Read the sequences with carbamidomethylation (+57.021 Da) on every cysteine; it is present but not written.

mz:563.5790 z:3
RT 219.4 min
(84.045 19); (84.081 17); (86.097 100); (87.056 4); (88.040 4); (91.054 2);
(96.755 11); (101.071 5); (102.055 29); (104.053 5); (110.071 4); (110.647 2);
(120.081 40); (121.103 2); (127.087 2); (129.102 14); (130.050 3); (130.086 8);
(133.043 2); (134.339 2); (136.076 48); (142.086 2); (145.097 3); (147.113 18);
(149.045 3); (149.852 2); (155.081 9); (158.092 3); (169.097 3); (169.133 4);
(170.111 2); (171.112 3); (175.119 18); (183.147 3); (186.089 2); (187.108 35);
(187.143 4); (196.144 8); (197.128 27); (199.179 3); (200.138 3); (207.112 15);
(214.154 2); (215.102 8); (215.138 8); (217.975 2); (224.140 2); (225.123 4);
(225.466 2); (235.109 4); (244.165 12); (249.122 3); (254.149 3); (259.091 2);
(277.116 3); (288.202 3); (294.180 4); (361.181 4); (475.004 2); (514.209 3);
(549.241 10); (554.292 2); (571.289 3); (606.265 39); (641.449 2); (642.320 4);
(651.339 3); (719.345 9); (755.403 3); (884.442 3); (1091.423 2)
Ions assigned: y1 +R (175.119), y3 +GE (361.181), y6 +GGM (606.265), y7 +L (719.345), b2 +SF (235.109), b5 +QDA (549.241), y1-NH3 (158.092), a2 (207.112), LG internal (171.112), EE internal (259.091), imm(E-H2O) (84.045), imm(L/I) (86.097), imm(D) (88.040), imm(Q) (101.071), imm(E) (102.055), imm(M) (104.053), imm(F) (120.081), imm(Y) (136.076)
Call: SFQDAYEELGGMGER, probability 0.90
PTMs: none
Elemental formula: C71H105N19O27S
Theoretical neutral mass: 1687.7148 Da
Matched intensity: 55%
Cleavages seen: 6 of 14
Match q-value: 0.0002
Order not shown by the fragments: S1-F2, Q3-A5, Y6-E8, G10-M12, G13-E14

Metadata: The sample was prepared from Trichoplax sp. H2. The digest was prepared with trypsin. These are HCD spectra acquired on Q Exactive.